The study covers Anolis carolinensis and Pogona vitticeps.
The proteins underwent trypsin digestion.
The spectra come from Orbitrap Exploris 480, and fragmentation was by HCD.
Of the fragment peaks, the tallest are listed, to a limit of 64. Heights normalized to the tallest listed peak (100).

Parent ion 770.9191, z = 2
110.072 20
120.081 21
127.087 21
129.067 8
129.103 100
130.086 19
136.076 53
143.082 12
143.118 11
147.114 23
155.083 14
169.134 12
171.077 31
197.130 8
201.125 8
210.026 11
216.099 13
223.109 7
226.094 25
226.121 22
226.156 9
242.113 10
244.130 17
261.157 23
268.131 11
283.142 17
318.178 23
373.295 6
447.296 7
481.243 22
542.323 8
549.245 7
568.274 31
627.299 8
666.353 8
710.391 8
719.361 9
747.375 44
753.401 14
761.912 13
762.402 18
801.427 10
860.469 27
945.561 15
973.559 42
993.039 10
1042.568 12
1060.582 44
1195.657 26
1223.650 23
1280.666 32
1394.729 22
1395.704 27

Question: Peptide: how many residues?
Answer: The peptide is 13 residues long.

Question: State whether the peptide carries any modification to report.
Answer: No modifications to list.

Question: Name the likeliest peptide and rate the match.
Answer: SQFRIDLLSYGNK, probability 90%

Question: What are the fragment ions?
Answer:
* 120.081 = F immonium
* 129.103 = y1-H2O
* 130.086 = y1-NH3
* 136.076 = Y immonium
* 147.114 = y1
* 201.125 = int LS
* 216.099 = b2
* 244.130 = y2-NH3
* 261.157 = y2
* 318.178 = y3
* 481.243 = y4
* 568.274 = y5
* 747.375 = b6
* 761.912 = precursor-H2O(2+)
* 762.402 = precursor-NH3(2+)
* 860.469 = b7
* 945.561 = a8
* 973.559 = b8
* 1042.568 = b9-H2O
* 1060.582 = b9
* 1195.657 = a10
* 1223.650 = b10
* 1280.666 = b11
* 1394.729 = b12

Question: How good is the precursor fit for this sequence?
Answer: Theory gives m/z 770.9095; the error is then +12.4 ppm.

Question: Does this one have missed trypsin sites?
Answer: missed=1; after R4.

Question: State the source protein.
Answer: Myozenin-1 isoform X1 (MYOZ1, A0A6J0TEF1, Pogona vitticeps), residues 209 to 221.

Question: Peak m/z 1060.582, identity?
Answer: Assignment for m/z 1060.582: b9, i.e. the first 9 residues (SQFRIDLLS), charge 1+.